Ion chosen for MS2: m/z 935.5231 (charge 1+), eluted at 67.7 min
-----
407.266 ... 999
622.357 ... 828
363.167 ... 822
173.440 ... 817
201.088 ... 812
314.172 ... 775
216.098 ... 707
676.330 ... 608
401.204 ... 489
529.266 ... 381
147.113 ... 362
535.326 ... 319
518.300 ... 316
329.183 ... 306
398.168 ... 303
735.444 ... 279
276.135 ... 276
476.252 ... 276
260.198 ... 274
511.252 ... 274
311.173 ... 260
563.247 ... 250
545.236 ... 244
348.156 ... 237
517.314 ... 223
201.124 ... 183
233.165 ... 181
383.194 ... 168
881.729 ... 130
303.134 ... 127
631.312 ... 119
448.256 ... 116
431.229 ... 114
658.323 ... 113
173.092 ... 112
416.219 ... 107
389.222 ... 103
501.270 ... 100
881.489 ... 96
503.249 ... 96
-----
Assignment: AEISQFLK
How sure: 0.99
Other contenders: none
PTMs: none
Precursor error: +3.7 ppm
Cleavages seen: 6 of 7
Source protein: ADP-ribosylation factor-like protein 5A (ARL5A, Q9Y689)
Protein's organism: Homo sapiens
Neutral mass: 934.516 Da
Fragment ions: y3 at 407.266 | y5 at 622.357 | int SQF at 363.167 | b2 at 201.088 | b3 at 314.172 | int SQ at 216.098 | b6 at 676.330 | b4 at 401.204 | b5 at 529.266 | y1 at 147.113 | y4 at 535.326 | y4-NH3 at 518.300 | int ISQ at 329.183 | y6 at 735.444 | int QF at 276.135 | int ISQF at 476.252 | y2 at 260.198 | b5-H2O at 511.252 | int ISQ-H2O at 311.173 | y4-H2O at 517.314 | int IS at 201.124 | b4-H2O at 383.194 | b6-H2O at 658.323 | a2 at 173.092 | int QFL at 389.222 | a5 at 501.270

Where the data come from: The sample was taken from Homo sapiens. Digestion: none; peptides measured without protease treatment. Which instrument? Orbitrap Fusion.